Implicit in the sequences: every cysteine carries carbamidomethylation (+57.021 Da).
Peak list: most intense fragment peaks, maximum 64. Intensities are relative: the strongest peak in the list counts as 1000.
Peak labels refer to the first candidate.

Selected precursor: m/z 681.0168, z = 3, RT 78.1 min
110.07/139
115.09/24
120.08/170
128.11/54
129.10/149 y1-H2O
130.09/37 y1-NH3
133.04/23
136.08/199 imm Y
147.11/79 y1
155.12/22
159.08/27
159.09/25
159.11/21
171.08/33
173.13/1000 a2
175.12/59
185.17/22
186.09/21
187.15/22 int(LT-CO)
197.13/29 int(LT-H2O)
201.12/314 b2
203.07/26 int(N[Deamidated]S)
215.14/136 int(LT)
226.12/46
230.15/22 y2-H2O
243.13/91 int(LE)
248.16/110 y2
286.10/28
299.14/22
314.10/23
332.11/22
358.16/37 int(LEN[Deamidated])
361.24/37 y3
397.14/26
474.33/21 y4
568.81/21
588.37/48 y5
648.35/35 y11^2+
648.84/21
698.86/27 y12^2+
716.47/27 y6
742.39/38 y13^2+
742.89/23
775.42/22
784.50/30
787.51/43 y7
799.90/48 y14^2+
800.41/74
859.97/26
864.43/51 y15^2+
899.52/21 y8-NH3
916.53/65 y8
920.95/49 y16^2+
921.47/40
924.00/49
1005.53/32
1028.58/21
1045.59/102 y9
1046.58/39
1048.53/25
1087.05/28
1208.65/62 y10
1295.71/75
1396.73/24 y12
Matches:
1) TVLEN[Deamidated]STSYEEAKNLLTK - good, 95%
Elemental formula: C88H145N21O34 | Calculated mass: 2040.0263 Da | Explained intensity: 69% | Bond coverage: 16 of 17 | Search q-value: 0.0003 | Protein: Acid ceramidase (ASAH1, Q13510) | Position in protein: 255-272 | Species: Homo sapiens | Residues the ladder does not order: T1-V2

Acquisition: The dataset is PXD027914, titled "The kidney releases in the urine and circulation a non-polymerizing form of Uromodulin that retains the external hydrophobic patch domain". Sample origin: Homo sapiens. The study asks whether a non-polymerizing form of uromodulin that keeps the external hydrophobic patch (THP+EHP) exists in urine and serum. Uromodulin was immunoprecipitated from human urine (after removing polymerizing THP) or from serum and digested with trypsin or chymotrypsin to map its C terminus by LC-MS/MS with different fragmentation modes. Experimental condition: material: urine; method: Orbitrap Exploris 480, FAIMS 3 compensation voltages, 180 min gradient. The digesting enzyme was trypsin. Fragmentation = HCD.